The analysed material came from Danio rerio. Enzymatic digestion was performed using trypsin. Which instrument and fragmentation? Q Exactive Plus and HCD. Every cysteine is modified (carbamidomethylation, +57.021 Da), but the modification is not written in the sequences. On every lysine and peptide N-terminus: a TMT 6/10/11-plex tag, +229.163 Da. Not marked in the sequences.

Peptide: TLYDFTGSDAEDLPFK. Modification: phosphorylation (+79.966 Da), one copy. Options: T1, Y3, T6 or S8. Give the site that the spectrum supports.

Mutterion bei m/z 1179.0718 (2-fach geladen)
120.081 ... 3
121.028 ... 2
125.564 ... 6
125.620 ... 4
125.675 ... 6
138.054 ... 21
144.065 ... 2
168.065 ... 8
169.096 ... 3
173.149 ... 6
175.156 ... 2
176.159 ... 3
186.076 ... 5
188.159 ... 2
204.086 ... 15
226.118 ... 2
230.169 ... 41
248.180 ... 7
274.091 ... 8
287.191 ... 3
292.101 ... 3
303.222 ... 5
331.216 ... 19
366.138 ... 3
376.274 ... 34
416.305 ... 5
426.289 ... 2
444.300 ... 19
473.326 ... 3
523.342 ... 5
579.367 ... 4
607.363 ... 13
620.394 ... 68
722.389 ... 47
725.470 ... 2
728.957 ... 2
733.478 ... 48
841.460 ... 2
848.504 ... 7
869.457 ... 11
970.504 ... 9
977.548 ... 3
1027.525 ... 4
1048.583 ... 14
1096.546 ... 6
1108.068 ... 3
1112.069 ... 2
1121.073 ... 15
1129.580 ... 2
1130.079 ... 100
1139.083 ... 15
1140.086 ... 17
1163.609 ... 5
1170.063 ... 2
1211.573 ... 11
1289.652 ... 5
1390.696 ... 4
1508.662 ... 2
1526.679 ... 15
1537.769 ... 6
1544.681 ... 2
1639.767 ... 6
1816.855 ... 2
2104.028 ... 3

Ion(s) b6 at 970.504 and b7 at 1027.525: match for S8, no match for T6. The ion evidence from b3 at 607.363, b4 at 722.389 and b5 at 869.457 matches a modified S8 and not a modification on Y3. Fits S8, not T1: b1 at 331.216, b2 at 444.300 and b4 at 722.389. It sits on S8: TLYDFTGS[Phospho]DAEDLPFK.

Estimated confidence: 99%
Ions assigned:
y1 +K	376.274
y2 +F	523.342
y3 +P	620.394
y4 +L	733.478
y5 +D	848.504
y6 +E	977.548
y7 +A	1048.583
y8 +D	1163.609
b1 +T	331.216
b2 +L	444.300
b3 +Y	607.363
b4 +D	722.389
b5 +F	869.457
b6 +T	970.504
b7 +G	1027.525
y10-H3PO4	1289.652
y11-H3PO4	1390.696
y12-H3PO4	1537.769
b2-H2O	426.289
b8-H3PO4	1096.546
b9-H3PO4	1211.573
b12-H3PO4	1526.679
b13-H3PO4	1639.767
a1	303.222
a2	416.305
a3	579.367
a5	841.460
p-H3PO4++	1130.079
p-H2O++	1170.063
immonium F	120.081
intact tag	230.169